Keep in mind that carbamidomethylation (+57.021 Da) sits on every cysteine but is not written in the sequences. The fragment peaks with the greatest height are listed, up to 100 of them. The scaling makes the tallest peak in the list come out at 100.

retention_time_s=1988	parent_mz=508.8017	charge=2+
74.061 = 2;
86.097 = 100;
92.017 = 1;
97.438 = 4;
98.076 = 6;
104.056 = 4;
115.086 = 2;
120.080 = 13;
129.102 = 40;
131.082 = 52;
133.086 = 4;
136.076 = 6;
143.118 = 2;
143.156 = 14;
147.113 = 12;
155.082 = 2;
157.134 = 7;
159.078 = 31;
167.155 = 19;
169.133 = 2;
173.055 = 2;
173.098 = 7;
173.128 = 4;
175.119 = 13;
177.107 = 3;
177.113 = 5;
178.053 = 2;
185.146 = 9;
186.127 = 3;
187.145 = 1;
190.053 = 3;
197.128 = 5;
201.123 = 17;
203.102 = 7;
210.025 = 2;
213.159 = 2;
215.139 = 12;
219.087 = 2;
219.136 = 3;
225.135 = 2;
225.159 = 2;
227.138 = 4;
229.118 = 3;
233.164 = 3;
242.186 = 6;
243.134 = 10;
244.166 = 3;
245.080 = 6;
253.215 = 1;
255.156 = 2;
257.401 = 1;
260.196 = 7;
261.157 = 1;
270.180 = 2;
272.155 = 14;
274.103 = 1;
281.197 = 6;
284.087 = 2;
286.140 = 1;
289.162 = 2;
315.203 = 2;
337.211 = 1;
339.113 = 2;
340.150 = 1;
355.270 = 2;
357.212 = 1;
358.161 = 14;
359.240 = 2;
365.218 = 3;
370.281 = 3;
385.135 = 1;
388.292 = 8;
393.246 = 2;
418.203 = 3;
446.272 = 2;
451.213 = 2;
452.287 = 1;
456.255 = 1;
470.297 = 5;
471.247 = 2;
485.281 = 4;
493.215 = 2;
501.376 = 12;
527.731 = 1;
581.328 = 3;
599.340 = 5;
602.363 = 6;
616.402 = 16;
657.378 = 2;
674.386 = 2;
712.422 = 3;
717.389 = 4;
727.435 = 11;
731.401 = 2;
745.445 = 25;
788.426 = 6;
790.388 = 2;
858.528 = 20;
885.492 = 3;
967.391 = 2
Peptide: SALEDIKLK
Assignment confidence: 0.99
Not ruled out: none
Mods: none; Molecular formula: C45H81N11O15; Monoisotopic mass: 1015.5914 Da; Error: -2.5 ppm; Bond coverage: 7 of 8; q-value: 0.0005
Assignments: L/I immonium = 86.097 | y1-H2O = 129.102 | a2 = 131.082 | y1 = 147.113 | b2 = 159.078 | internal DI-CO = 201.123 | internal LE-CO = 215.139 | internal DI = 229.118 | y2-H2O = 242.186 | internal LE = 243.134 | a3 = 244.166 | y2 = 260.196 | internal LED-H2O = 340.150 | internal IKL = 355.270 | internal DIK = 357.212 | internal LED = 358.161 | y3-H2O = 370.281 | y3 = 388.292 | internal DIKL = 470.297 | internal LEDI = 471.247 | y4 = 501.376 | y5 = 616.402 | y6-H2O = 727.435 | y6 = 745.445 | y7 = 858.528

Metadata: Protonema extracts; anti-GFP (GFP-Trap) immunoprecipitation of Citrine-tagged AARE; SDS-PAGE band excision or on-bead trypsin digestion, C18 StageTips; nanoLC-MS/MS on Orbitrap Q Exactive Plus; Mascot and MaxQuant label-free quantification. Sample details: organism: Physcomitrella patens. Proteolytic enzyme: trypsin.